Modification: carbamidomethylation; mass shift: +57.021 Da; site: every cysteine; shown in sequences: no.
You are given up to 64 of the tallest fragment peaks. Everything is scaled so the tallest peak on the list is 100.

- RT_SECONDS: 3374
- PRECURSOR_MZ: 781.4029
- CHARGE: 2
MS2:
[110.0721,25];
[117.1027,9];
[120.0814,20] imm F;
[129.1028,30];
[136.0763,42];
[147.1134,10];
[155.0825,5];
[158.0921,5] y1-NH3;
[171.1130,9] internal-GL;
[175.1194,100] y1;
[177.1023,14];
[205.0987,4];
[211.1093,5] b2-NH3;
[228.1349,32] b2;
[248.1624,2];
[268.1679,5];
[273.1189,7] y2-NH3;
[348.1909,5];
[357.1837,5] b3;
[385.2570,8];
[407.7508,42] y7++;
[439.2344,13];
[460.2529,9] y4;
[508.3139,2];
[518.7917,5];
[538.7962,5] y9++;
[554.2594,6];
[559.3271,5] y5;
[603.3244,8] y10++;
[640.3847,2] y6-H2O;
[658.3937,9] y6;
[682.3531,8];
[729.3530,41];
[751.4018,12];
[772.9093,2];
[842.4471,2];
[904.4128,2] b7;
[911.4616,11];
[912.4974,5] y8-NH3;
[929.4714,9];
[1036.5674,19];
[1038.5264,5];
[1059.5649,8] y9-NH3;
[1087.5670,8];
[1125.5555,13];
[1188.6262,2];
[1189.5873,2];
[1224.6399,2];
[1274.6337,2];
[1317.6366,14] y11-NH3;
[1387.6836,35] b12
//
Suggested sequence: VQEEFDRVVGLDR, probability 0.99
Mass error: +1.0 ppm; Explained intensity: 50%; Cleavages seen: 8 of 12; Species: Arabidopsis thaliana

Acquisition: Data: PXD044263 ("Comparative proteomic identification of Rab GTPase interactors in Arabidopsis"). The analysed material came from Arabidopsis thaliana. Conditions of this sample: strain: Col-0; material: roots; treatment: naphthyl acetic acid; dose: 5 µM; time: 3 days after treatment (17 days growth); medium: 0.3x Murashige and Skoog, 1% sucrose, liquid; extract: anti-GFP co-immunoprecipitation of crosslinked microsomes. For digestion, trypsin was used. Spectra from Q Exactive.